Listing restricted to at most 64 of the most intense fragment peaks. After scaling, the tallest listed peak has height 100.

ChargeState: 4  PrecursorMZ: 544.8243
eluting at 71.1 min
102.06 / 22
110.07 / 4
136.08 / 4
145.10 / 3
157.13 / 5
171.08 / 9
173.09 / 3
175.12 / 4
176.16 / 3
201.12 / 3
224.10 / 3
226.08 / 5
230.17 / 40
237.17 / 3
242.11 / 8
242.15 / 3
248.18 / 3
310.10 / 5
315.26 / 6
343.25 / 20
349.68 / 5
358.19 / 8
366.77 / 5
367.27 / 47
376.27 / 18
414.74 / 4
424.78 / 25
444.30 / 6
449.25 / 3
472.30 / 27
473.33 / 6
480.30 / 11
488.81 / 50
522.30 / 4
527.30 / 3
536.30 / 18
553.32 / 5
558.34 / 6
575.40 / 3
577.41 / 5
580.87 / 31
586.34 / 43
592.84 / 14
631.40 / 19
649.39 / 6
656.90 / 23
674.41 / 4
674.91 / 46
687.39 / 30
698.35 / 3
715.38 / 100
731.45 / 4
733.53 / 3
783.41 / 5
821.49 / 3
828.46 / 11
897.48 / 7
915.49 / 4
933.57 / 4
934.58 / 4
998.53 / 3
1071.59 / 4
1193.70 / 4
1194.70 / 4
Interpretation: (+229.16)-LENELSTALQDK(+229.16)K(+229.16) - very high, 99%
Modifications: a TMT 6/10/11-plex tag on the N-terminus, a TMT 6/10/11-plex tag on K12 and a TMT 6/10/11-plex tag on K13; Molecular formula: C87[13C]12H169N20[15N]3O30; Error: -1.8 ppm; Explained intensity: 75%; Protein: Nuclear mitotic apparatus protein 1 (Numa1, E9Q7G0); Protein positions: 360-372; Order not fixed by the main ion series: A8-L9
Peaks accounted for: y1 +K(+229.16) at 376.27; y2 +K(+229.16) at 733.53; y2++ at 367.27; y3++ +D at 424.78; y4++ +Q at 488.81; y6++ +AL at 580.87; y7++ +T at 631.40; y8++ +S at 674.91; y9++ +L at 731.45; b1 +(+229.16)-L at 343.25; b2 +E at 472.30; b3 +N at 586.34; b4 +E at 715.38; b5 +L at 828.46; b6 +S at 915.49; y4-NH3++ at 480.30; b4-NH3 at 698.35; b6-H2O at 897.48; b7-H2O at 998.53; a1 at 315.26; a2 at 444.30; a3 at 558.34; a4 at 687.39; TA-CO internal at 145.10; TA internal at 173.09; LS internal at 201.12; LQ internal at 242.15; imm E at 102.06; cleaved tag at 230.17

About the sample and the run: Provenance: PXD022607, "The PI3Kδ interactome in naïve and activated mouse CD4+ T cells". Sampled organism(s): Mus musculus. The protease used was trypsin. Recorded with HCD fragmentation (instrument: Q Exactive Plus).